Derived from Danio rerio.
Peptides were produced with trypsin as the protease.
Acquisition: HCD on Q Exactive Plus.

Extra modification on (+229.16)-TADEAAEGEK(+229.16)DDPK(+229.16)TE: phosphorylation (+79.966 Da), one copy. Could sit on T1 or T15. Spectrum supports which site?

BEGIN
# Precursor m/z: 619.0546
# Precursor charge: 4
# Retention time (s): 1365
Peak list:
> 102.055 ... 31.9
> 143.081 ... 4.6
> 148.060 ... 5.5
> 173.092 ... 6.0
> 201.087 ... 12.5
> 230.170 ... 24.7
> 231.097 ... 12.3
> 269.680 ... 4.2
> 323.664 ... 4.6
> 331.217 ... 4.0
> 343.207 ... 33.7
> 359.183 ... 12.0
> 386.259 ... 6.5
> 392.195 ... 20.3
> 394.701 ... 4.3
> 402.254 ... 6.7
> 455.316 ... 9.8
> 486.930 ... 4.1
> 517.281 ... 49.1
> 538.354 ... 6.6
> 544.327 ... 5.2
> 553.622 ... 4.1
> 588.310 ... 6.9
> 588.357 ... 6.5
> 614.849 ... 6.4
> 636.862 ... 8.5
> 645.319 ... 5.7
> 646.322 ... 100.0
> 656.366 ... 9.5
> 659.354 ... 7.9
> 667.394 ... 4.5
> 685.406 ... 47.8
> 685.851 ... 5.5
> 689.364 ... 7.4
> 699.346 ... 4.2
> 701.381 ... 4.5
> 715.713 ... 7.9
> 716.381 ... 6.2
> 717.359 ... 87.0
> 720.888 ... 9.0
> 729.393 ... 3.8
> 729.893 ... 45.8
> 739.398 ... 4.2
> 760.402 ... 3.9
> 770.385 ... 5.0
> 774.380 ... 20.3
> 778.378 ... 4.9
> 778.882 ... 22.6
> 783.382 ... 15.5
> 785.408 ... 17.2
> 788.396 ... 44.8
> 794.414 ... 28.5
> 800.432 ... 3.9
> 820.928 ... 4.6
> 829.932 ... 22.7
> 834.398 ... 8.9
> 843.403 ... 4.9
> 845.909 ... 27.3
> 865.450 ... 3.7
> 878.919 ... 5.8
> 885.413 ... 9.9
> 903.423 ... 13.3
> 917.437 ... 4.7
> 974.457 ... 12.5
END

T15 is the modified position, so the peptide reads (+229.16)-TADEAAEGEK(+229.16)DDPK(+229.16)T(+79.97)E. Take b3 at 517.281, b4 at 646.322 and b5 at 717.359: this evidence fits T15 and not T1.

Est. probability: 0.99
Labelled peaks: 148.060: y1, 783.382: y4, 392.195: y4++, 685.851: y7++, 778.882: y9++, 843.403: y10++, 878.919: y11++, 331.217: b1, 402.254: b2, 517.281: b3, 646.322: b4, 717.359: b5, 788.396: b6, 917.437: b7, 974.457: b8, 845.909: b12++, 715.713: b14+++, 231.097: y2-H3PO4, 588.357: y3-H3PO4, 685.406: y4-H3PO4, 343.207: y4-H3PO4++, 800.432: y5-H3PO4, 636.862: y7-H3PO4++, 701.381: y8-H3PO4++, 729.893: y9-H3PO4++, 794.414: y10-H3PO4++, 834.398: y10-H2O++, 829.932: y11-H3PO4++, 865.450: y12-H3PO4++, 699.346: b5-H2O, 770.385: b6-H2O, 689.364: a5, 760.402: a6, 143.081: internal AA, 173.092: internal EA-CO, 201.087: internal EA, 455.316: internal PK(+229.16), 544.327: internal GEK(+229.16), 659.354: internal GEK(+229.16)D, 102.055: immonium E, 230.170: tag ion